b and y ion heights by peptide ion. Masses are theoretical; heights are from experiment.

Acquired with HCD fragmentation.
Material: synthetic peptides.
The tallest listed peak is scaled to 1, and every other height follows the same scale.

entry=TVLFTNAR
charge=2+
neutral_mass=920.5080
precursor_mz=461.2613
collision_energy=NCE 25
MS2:
175.119 (0.018) "y1";
201.123 (0.477) "b2";
304.661 (0.008) "y5(2+)";
314.207 (0.118) "b3";
360.199 (0.037) "y3";
361.203 (0.087) "y6(2+)";
410.737 (0.006) "y7(2+)";
461.247 (0.676) "y4";
608.315 (0.448) "y5";
721.399 (1.000) "y6";
820.468 (0.018) "y7"

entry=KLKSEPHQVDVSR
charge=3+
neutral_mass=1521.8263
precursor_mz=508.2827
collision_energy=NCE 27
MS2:
175.119 (0.026) "y1";
242.186 (0.071) "b2";
352.190 (0.032) "y6(2+)";
361.219 (0.107) "y3";
410.737 (0.218) "b7(2+)";
420.720 (0.098) "y7(2+)";
469.246 (1.000) "y8(2+)";
474.767 (0.196) "b8(2+)";
476.246 (0.149) "y4";
524.301 (0.088) "b9(2+)";
575.315 (0.287) "y5";
577.283 (0.140) "y10(2+)";
581.814 (0.069) "b10(2+)";
586.356 (0.307) "b5";
641.331 (0.501) "y11(2+)";
697.873 (0.422) "y12(2+)";
703.373 (0.302) "y6";
820.468 (0.076) "b7";
937.485 (0.050) "y8";
1153.560 (0.024) "y10"

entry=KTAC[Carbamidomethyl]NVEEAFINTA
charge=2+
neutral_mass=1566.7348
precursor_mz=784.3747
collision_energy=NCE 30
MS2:
191.103 (0.382) "y2";
301.187 (0.033) "b3";
305.146 (0.222) "y3";
461.218 (0.033) "b4";
466.711 (0.188) "b8(2+)";
502.229 (0.306) "b9(2+)";
575.261 (0.059) "b5";
575.763 (0.095) "b10(2+)";
674.329 (0.202) "b6";
739.851 (0.118) "b13(2+)";
803.372 (0.149) "b7";
932.414 (0.262) "b8";
1003.451 (0.817) "b9";
1150.520 (1.000) "b10";
1263.604 (0.465) "b11"

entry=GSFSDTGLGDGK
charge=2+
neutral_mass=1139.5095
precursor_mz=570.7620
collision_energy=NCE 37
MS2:
145.061 (0.228) "b2";
147.113 (0.122) "y1";
204.134 (0.937) "y2";
292.129 (0.055) "b3";
319.161 (0.404) "y3";
324.172 (0.008) "y7(2+)";
376.183 (1.000) "y4";
379.161 (0.052) "b4";
489.267 (0.272) "y5";
494.188 (0.006) "b5";
498.735 (0.005) "y10(2+)";
546.288 (0.550) "y6";
595.236 (0.006) "b6";
647.336 (0.612) "y7";
652.257 (0.003) "b7";
762.363 (0.430) "y8";
849.395 (0.718) "y9";
996.463 (0.074) "y10"

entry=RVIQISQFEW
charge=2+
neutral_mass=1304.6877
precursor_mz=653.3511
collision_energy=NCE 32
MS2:
205.097 (1.000) "y1";
256.177 (0.035) "b2";
305.705 (0.041) "b5(2+)";
334.140 (0.056) "y2";
349.221 (0.062) "b6(2+)";
369.261 (0.119) "b3";
481.208 (0.123) "y3";
486.785 (0.055) "b8(2+)";
497.319 (0.264) "b4";
610.404 (0.396) "b5";
697.436 (0.177) "b6";
825.494 (0.717) "b7";
972.562 (0.367) "b8";
1101.605 (0.696) "b9"

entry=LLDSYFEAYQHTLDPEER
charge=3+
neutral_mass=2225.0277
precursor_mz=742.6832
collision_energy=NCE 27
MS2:
175.119 (0.079) "y1";
227.175 (0.368) "b2";
304.162 (0.097) "y2";
342.202 (0.174) "b3";
429.234 (0.056) "b4";
433.204 (0.027) "y3";
498.741 (0.039) "y8(2+)";
530.257 (0.748) "y4";
562.770 (0.025) "y9(2+)";
592.298 (0.054) "b5";
644.302 (0.058) "y10(2+)";
645.284 (0.091) "y5";
679.820 (0.115) "y11(2+)";
744.342 (0.206) "y12(2+)";
758.368 (0.085) "y6";
817.876 (0.481) "y13(2+)";
859.416 (0.119) "y7";
899.408 (0.178) "y14(2+)";
942.924 (0.241) "y15(2+)";
996.474 (0.145) "y8";
1000.437 (1.000) "y16(2+)";
1056.979 (0.195) "y17(2+)";
1124.533 (0.079) "y9";
1287.596 (0.044) "y10"